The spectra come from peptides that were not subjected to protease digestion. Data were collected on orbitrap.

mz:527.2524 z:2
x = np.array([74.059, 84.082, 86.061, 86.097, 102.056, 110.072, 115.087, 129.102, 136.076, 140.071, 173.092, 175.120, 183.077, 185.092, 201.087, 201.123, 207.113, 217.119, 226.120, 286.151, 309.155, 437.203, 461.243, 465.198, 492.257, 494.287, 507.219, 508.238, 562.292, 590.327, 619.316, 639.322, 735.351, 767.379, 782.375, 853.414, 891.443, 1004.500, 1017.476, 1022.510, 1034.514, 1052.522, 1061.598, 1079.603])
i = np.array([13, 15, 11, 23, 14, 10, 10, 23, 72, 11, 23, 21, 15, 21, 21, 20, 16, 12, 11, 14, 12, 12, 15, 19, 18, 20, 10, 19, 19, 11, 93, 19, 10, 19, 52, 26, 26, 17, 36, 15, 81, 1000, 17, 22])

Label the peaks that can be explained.
175.120 → y1
461.243 → y4
562.292 → y5
619.316 → y6
782.375 → y7
853.414 → y8
201.087 → b2
183.077 → b2-18
102.056 → a1
173.092 → a2
74.059 → immonium T
136.076 → immonium Y

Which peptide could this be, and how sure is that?
EAAYGTNTAR
Certainty: 99%
Also possible: none